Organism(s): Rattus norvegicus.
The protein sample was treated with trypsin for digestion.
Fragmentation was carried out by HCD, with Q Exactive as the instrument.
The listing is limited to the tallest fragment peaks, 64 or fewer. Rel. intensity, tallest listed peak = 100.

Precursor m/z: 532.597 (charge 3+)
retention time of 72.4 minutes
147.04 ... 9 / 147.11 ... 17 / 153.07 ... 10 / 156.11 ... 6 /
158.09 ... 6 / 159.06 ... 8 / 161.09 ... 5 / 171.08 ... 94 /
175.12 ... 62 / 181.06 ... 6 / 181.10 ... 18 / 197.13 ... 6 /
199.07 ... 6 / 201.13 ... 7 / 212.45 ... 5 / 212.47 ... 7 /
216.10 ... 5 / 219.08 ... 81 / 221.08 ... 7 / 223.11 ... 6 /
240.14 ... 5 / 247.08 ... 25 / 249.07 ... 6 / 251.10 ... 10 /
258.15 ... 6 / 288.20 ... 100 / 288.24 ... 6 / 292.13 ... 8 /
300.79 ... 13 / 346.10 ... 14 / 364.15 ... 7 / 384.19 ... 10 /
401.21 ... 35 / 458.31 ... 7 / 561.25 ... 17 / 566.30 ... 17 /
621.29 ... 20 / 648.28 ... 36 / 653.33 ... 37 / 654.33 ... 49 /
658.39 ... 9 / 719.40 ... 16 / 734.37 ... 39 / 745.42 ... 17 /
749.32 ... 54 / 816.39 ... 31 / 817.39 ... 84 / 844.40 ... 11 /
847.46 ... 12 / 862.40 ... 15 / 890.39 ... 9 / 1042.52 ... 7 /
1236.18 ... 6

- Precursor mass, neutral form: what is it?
  The neutral mass is 1594.769 Da, from (m/z − 1.00728) × 3.

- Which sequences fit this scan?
  KESEFLLTSC[Carbamidomethyl]PER
Confidence: 99%

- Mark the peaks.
  158.09 is y1-17; 175.12 is y1; 240.14 is b2-18; 258.15 is b2; 364.15 is internal-SEF; 384.19 is y3-17; 401.21 is y3; 561.25 is y4; 621.29 is b5; 648.28 is y5; 734.37 is b6; 749.32 is y6; 844.40 is y7-18; 847.46 is b7; 862.40 is y7

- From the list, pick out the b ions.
  b2, b5, b6 and b7.